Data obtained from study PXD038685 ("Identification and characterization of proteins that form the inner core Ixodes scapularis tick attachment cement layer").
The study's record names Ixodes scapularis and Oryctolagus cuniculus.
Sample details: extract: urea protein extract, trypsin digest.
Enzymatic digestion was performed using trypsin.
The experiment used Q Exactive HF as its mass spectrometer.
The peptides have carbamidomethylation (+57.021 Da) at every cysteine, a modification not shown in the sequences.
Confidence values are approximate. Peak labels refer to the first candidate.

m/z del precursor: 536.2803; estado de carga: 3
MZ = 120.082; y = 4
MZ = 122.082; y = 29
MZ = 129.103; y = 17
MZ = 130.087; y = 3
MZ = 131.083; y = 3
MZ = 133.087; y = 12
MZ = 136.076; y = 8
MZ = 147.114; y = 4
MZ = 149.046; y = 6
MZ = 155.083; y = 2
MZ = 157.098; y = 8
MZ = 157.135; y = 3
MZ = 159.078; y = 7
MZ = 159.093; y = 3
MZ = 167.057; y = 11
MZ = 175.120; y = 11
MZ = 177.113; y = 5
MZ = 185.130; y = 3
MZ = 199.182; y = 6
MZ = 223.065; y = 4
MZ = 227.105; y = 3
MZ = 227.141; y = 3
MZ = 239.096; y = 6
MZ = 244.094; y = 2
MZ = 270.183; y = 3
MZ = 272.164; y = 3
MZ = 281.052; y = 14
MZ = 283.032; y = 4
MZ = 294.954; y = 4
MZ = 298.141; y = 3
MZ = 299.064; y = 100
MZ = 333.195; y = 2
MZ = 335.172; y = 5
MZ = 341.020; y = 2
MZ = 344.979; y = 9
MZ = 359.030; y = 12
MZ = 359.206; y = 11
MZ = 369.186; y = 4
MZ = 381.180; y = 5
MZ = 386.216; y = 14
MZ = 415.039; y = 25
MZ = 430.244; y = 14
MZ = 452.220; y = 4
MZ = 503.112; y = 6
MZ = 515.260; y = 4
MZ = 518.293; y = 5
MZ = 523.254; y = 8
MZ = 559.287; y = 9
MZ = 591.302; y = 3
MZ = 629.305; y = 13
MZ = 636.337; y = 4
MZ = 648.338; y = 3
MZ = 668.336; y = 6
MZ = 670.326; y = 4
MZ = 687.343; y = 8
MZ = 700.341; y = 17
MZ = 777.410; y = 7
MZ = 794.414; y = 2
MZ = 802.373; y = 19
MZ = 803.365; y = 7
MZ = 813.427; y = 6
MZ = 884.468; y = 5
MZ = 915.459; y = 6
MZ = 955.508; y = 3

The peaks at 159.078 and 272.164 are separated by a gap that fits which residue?
That is a gap of 113.086, so it matches leucine or isoleucine (L/I) (residue mass 113.084).

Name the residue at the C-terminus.
Residue: arginine (R).

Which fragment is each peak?
131.08 [a2]; 159.08 [b2]; 175.12 [y1]; 272.16 [b3]; 369.19 [y3-17]; 386.22 [y3]; 515.26 [y4]; 591.30 [y11^2]; 629.31 [y5]; 668.34 [y13^2]; 700.34 [y6]; 794.41 [b9]; 813.43 [y7]; 884.47 [y8]; 955.51 [y9]

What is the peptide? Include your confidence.
  SALPGPEAAIANEPNR | near certain

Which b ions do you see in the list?
b2, b3 and b9.

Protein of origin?
Cuticular protein, putative (IscW_ISCW024407, B7PPI1, Ixodes scapularis), residues 90 to 105 (not unique: other genes encoding it, 1).